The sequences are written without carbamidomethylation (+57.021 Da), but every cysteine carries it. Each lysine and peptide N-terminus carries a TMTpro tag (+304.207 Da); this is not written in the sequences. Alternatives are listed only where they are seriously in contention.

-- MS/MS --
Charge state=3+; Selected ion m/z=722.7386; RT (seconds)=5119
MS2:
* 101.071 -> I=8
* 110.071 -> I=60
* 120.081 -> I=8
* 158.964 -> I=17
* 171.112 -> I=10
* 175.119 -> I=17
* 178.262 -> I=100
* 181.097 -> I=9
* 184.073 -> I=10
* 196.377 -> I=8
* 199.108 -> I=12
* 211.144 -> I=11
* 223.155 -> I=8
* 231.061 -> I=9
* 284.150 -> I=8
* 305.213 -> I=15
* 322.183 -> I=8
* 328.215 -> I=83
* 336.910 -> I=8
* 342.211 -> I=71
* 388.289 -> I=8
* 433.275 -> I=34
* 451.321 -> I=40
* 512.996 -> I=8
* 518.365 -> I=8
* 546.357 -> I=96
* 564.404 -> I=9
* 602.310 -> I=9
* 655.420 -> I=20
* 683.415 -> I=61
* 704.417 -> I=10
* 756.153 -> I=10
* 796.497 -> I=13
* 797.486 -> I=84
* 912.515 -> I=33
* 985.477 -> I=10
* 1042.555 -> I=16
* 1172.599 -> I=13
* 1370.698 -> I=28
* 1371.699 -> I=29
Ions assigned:
m/z 175.119: y1
m/z 797.486: y7
m/z 912.515: y8
m/z 1172.599: y10
m/z 1370.698: y12
m/z 433.275: b1
m/z 546.357: b2
m/z 683.415: b3
m/z 342.211: b3 2+
m/z 796.497: b4
m/z 518.365: a2
m/z 655.420: a3
m/z 171.112: internal-PT-CO
m/z 181.097: internal-PT-H2O
m/z 199.108: internal-PT
m/z 211.144: internal-IP
m/z 101.071: immonium Q
m/z 110.071: immonium H
m/z 305.213: tag ion
m/z 1371.699: y12 isotope
Assignment: QLHIPTMEN(deam)GPELILR (99%)
Modifications: deamidation on N9
Precursor mass error: +4.6 ppm
Share of listed intensity explained: 62%
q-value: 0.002
Organism: Mus musculus

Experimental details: Sample origin: Mus musculus. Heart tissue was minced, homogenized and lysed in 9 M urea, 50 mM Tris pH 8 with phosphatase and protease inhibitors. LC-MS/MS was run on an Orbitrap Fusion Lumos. The sample: material: heart. Digestion protease: trypsin. The mass spectrometer used was Orbitrap Fusion Lumos, with HCD as the fragmentation method.